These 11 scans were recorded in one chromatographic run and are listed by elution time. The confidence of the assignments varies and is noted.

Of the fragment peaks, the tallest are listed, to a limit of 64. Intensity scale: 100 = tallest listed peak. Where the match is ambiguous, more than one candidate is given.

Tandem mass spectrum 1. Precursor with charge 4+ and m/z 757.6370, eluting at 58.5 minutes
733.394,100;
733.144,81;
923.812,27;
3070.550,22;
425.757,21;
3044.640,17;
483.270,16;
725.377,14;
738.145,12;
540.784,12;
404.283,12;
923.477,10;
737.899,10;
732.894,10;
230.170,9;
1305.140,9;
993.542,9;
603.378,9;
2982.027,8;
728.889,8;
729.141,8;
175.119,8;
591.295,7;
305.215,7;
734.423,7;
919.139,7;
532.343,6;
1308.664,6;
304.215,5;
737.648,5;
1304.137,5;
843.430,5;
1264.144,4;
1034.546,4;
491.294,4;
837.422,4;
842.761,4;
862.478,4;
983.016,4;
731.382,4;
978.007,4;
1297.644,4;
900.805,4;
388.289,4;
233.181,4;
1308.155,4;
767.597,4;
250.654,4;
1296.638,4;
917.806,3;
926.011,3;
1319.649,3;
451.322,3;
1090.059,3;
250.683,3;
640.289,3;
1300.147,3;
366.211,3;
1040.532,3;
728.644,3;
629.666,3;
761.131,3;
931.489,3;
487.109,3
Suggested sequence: [+304.2071]-VQAMQIS[+79.9663]EK[+304.2071]EDDDNEK[+304.2071]R - secure
Labelled peaks: 175.119 is y1, 304.215 is y2++, 305.215 is intact tag, 404.283 is b1, 425.757 is y4++, 483.270 is y5++, 532.343 is b2, 540.784 is y6++, 603.378 is b3, 733.144 is parent-H3PO4++++, 733.394 is parent-H3PO4++++ isotope, 734.423 is b4, 862.478 is b5, 978.007 is y11-H3PO4++, 983.016 is b12-H3PO4++, 1034.546 is y12-H3PO4++, 1040.532 is b13-H3PO4++

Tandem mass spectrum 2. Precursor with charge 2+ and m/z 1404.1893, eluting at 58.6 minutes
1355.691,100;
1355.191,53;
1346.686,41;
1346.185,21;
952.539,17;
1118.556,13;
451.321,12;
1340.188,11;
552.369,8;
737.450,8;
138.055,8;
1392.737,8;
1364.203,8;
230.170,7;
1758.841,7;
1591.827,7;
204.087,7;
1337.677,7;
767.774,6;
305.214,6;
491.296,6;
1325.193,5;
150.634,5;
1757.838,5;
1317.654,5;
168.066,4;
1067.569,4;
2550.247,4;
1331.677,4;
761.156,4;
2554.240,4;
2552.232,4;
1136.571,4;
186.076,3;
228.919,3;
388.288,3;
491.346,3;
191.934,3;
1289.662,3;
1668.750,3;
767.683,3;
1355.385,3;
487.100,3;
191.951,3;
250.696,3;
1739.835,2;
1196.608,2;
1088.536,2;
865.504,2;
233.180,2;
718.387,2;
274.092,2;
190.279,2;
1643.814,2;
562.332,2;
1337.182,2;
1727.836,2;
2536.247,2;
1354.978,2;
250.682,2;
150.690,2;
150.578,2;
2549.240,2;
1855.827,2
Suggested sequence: [+304.2071]-WASS[+79.9663]REDAGAPVEDSQGQTK[+304.2071] - uncertain; or [+304.2071]-WAS[+79.9663]SREDAGAPVEDSQGQTK[+304.2071] - uncertain
Labelled peaks, assuming the first: 305.214 is intact tag, 451.321 is y1, 491.296 is b1, 552.369 is y2, 562.332 is b2, 718.387 is b4-H3PO4, 737.450 is y4, 865.504 is y5, 952.539 is y6, 1067.569 is y7, 1118.556 is b7-H3PO4, 1196.608 is y8, 1317.654 is b10-H3PO4, 1355.191 is parent-H3PO4++, 1355.691 is parent-H3PO4++ isotope, 1392.737 is y10, 1591.827 is y13, 1757.838 is b14-H3PO4, 1758.841 is b14-H3PO4 isotope, 1855.827 is b14

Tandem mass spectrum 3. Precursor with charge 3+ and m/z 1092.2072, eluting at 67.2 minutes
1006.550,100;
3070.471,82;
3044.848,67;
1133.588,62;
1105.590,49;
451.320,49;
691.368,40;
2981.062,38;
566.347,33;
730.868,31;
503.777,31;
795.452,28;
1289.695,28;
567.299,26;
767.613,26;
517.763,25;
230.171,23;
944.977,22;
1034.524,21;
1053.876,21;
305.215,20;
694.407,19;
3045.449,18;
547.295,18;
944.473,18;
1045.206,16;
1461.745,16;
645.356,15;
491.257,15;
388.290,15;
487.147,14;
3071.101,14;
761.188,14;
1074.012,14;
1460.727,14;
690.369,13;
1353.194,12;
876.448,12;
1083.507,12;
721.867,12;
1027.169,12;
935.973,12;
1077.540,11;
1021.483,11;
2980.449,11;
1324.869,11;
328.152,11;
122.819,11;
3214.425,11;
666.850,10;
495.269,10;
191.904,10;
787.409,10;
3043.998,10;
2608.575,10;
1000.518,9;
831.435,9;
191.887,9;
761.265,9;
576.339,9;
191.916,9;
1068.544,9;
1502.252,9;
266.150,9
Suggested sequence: [+304.2071]-RDDGQASVPTEISGTS[+79.9663]PVSPNTQDK[+304.2071] - probable; or [+304.2071]-RDDGQASVPTEIS[+79.9663]GTSPVSPNTQDK[+304.2071] - outside chance; or [+304.2071]-RDDGQASVPTEISGT[+79.9663]SPVSPNTQDK[+304.2071] - outside chance
Labelled peaks, assuming the first: 305.215 is intact tag, 328.152 is internal-PTE, 451.320 is y1, 495.269 is y6-NH3++, 503.777 is y6++, 517.763 is b7++, 547.295 is y7++, 566.347 is y2, 567.299 is b8++, 576.339 is b2, 645.356 is y9++, 691.368 is b3, 694.407 is y3, 721.867 is b11-H2O++, 730.868 is b11++, 787.409 is b12++, 795.452 is y4, 876.448 is b5, 944.473 is b16-H3PO4++, 944.977 is b16-H3PO4++ isotope, 1006.550 is y6, 1034.524 is b7, 1105.590 is a8, 1133.588 is b8, 1289.695 is y9, 1460.727 is b11

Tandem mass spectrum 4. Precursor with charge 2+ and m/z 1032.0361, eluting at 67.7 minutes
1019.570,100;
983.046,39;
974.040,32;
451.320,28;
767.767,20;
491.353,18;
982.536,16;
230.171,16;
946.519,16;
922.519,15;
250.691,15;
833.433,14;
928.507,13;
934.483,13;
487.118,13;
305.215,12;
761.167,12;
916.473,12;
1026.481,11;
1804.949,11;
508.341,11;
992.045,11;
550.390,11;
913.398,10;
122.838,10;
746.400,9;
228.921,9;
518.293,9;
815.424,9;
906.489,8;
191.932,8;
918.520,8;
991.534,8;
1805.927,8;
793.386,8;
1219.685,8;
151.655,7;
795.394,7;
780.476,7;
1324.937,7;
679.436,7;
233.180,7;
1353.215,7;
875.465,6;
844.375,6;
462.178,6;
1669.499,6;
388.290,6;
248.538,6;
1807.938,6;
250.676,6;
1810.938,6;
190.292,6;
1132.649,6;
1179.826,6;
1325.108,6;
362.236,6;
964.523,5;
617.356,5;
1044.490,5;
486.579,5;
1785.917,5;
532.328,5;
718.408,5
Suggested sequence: [+304.2071]-GSS[+79.9663]VESLPPTSEGK[+304.2071] - favoured; or [+304.2071]-GS[+79.9663]SVESLPPTSEGK[+304.2071] - outside chance
Labelled peaks, assuming the first: 305.215 is intact tag, 362.236 is b1, 451.320 is y1, 508.341 is y2, 518.293 is b3-H3PO4, 617.356 is b4-H3PO4, 746.400 is b5-H3PO4, 833.433 is b6-H3PO4, 844.375 is b5, 913.398 is b6-H2O, 922.519 is y6, 946.519 is b7-H3PO4, 983.046 is parent-H3PO4++, 1019.570 is y7, 1026.481 is b7-H2O, 1044.490 is b7, 1132.649 is y8, 1219.685 is y9

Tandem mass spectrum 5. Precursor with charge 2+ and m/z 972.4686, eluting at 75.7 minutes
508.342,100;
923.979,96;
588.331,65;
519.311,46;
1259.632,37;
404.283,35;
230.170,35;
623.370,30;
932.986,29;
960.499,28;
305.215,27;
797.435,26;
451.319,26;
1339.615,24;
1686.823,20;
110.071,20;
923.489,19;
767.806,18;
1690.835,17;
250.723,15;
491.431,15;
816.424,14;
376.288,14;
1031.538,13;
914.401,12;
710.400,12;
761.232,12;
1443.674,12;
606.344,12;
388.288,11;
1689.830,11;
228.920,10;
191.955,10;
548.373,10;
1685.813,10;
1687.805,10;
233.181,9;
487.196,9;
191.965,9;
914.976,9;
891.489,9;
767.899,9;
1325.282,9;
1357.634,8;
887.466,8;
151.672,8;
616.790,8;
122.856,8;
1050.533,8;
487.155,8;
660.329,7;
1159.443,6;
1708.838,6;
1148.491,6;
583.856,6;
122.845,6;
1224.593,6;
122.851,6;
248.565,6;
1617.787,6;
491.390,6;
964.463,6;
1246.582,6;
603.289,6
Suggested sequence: [+304.2071]-VDS[+79.9663]PMAYSSNGK[+304.2071] - probable
Labelled peaks: 305.215 is intact tag, 376.288 is a1, 404.283 is b1, 451.319 is y1, 508.342 is y2, 519.311 is b2, 588.331 is b3-H3PO4, 816.424 is b5-H3PO4, 887.466 is b6-H3PO4, 914.401 is b5, 923.489 is parent-H3PO4++, 1050.533 is b7-H3PO4, 1148.491 is b7, 1224.593 is b9-H3PO4

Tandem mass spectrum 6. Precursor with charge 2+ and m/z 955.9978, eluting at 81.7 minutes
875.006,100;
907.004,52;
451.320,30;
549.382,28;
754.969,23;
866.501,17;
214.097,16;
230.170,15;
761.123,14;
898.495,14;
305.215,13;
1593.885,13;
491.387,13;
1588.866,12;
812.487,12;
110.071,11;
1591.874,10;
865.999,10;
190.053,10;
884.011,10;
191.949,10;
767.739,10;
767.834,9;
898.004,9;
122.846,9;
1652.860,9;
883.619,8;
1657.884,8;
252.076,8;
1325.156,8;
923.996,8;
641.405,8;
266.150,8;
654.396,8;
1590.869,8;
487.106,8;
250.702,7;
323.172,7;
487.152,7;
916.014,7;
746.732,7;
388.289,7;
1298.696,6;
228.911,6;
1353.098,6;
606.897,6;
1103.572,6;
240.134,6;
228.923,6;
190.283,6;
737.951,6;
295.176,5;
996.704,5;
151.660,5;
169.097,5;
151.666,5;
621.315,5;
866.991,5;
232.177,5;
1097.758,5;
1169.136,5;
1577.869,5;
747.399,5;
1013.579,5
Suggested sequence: [+42.0106]-M[+15.9949]DNLS[+79.9663]DTLK[+304.2071]K[+304.2071] - secure
Labelled peaks: 190.053 is b1, 305.215 is intact tag, 451.320 is y1, 606.897 is y5++, 641.405 is y6-H3PO4++, 754.969 is y8-H3PO4++, 812.487 is y9-H3PO4++, 883.619 is y2, 907.004 is parent-H3PO4++, 923.996 is parent-CH4SO++, 996.704 is y3, 1097.758 is y4, 1588.866 is y8-H2O

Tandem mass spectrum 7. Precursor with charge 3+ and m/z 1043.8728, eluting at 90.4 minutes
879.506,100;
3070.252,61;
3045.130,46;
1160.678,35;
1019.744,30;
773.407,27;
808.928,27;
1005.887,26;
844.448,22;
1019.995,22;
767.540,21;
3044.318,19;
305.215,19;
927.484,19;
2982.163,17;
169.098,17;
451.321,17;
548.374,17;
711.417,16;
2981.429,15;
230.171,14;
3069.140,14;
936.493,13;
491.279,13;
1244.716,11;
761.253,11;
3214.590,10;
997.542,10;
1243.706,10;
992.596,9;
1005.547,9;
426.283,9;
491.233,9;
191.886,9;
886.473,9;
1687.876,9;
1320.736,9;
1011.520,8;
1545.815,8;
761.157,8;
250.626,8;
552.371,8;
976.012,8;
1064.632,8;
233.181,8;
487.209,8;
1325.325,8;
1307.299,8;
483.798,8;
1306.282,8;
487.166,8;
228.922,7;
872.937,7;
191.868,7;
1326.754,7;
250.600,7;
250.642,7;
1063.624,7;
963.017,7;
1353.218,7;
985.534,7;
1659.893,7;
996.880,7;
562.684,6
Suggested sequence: [+304.2071]-ERPPTELSTTEAATT[+79.9663]PALPAPTLQPR - probable
Labelled peaks: 305.215 is intact tag, 711.417 is y6, 773.407 is b11++, 808.928 is b12++, 844.448 is b13++, 879.506 is y8, 936.493 is b15-H3PO4++, 992.596 is y9, 997.542 is b6-NH3, 1063.624 is y10, 1064.632 is y10 isotope, 1160.678 is y11, 1243.706 is y12-H3PO4, 1244.716 is y12-H3PO4 isotope, 1545.815 is b11, 1659.893 is a13, 1687.876 is b13

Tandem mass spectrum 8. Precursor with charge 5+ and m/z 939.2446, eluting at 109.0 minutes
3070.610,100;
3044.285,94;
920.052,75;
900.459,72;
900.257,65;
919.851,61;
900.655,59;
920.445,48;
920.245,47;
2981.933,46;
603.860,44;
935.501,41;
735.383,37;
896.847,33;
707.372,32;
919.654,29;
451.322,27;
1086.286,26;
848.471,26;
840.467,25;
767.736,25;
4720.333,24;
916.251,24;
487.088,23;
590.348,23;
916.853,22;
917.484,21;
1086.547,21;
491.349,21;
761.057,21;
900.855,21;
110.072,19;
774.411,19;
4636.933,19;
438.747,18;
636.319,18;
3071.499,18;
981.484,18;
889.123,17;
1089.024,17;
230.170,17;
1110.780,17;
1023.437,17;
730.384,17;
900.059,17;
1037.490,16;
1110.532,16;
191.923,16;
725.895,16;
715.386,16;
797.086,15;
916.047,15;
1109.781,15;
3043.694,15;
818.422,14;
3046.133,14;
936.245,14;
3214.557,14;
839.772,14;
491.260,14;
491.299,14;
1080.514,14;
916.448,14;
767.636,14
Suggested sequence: not identified

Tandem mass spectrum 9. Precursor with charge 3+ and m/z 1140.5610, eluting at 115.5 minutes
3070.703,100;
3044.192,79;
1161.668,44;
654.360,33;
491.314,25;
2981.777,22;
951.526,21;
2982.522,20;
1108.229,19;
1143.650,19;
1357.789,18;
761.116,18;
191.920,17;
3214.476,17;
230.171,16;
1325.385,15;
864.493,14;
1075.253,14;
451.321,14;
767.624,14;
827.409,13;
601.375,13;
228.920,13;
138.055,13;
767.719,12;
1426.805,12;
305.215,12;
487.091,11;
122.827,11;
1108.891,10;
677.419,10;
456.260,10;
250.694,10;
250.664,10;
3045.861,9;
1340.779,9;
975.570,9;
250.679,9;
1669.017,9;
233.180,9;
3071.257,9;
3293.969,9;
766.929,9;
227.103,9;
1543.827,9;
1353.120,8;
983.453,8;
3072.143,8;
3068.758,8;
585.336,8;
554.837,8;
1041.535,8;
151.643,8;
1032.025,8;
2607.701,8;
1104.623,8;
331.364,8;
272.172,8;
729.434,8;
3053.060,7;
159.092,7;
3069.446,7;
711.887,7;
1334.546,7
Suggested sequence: [+304.2071]-RAS[+79.9663]GAPEAEGPLSC[+57.0215]QS[+79.9663]PVPISPLPTPSPR - probable
Labelled peaks: 272.172 is y2, 305.215 is intact tag, 456.260 is y4, 601.375 is b3-H3PO4, 654.360 is y6, 711.887 is b12-H3PO4++, 729.434 is b5-H3PO4, 827.409 is b5, 864.493 is y8, 951.526 is y9, 1143.650 is y11-H2O, 1161.668 is y11, 1340.779 is y13-NH3, 1357.789 is y13, 1426.805 is y14-H3PO4

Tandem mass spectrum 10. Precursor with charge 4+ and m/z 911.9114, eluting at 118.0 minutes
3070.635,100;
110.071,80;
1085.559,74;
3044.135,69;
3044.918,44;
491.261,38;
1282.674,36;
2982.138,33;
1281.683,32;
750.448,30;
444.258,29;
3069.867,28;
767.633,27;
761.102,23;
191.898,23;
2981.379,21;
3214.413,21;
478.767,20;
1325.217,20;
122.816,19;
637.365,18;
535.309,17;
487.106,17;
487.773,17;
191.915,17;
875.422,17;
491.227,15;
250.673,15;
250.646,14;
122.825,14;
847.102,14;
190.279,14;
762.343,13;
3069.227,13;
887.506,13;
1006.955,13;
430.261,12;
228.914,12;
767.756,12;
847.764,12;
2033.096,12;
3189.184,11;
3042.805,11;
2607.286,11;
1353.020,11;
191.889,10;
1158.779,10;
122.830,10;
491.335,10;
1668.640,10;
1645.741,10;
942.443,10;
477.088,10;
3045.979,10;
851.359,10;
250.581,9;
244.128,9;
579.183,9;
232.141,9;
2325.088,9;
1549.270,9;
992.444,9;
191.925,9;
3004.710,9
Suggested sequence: [+304.2071]-AFNLHS[+79.9663]LSSES[+79.9663]EDDTEHPVPIIVSNDDGR - outside chance; or [+304.2071]-AFNLHS[+79.9663]LSS[+79.9663]ESEDDTEHPVPIIVSNDDGR - outside chance; or [+304.2071]-AFNLHS[+79.9663]LS[+79.9663]SESEDDTEHPVPIIVSNDDGR - outside chance; or [+304.2071]-AFNLHS[+79.9663]LSSESEDDT[+79.9663]EHPVPIIVSNDDGR - outside chance
Labelled peaks, assuming the first: 110.071 is imm H, 232.141 is y2, 444.258 is b5++, 478.767 is b6-H3PO4++, 535.309 is b7-H3PO4++, 637.365 is b3, 750.448 is b4, 762.343 is y7, 875.422 is y8, 887.506 is b5, 1085.559 is y10, 1281.683 is y12

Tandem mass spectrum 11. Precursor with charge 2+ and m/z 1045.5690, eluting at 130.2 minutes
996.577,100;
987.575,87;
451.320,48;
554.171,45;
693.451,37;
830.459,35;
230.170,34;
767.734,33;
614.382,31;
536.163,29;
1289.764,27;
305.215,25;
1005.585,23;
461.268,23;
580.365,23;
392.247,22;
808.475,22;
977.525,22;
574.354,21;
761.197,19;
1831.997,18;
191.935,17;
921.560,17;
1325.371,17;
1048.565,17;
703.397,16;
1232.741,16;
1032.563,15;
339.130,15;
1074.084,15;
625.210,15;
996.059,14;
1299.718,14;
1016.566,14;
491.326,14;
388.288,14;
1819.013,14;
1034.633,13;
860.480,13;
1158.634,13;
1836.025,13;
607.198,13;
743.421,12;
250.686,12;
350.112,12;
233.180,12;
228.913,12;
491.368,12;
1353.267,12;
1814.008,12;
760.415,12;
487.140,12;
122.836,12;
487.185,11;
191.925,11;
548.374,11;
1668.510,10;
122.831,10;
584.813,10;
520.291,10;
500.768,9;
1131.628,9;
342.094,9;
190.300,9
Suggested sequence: [+304.2071]-SS[+79.9663]LEGPTILDIEK[+304.2071] - secure
Labelled peaks: 305.215 is intact tag, 392.247 is b1, 451.320 is y1, 461.268 is b2-H3PO4, 574.354 is b3-H3PO4, 580.365 is y2, 693.451 is y3, 703.397 is b4-H3PO4, 760.415 is b5-H3PO4, 808.475 is y4, 921.560 is y5, 996.577 is parent-H3PO4++, 1034.633 is y6, 1232.741 is y8, 1289.764 is y9, 1299.718 is b10-H3PO4

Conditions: The biological source of the sample is Mus musculus. The sample: material: whole brain; time: postnatal day 21; extract: phosphopeptide immunoaffinity enrichment. Digested with trypsin. The mass spectrometer used was Orbitrap Fusion, with HCD as the fragmentation method.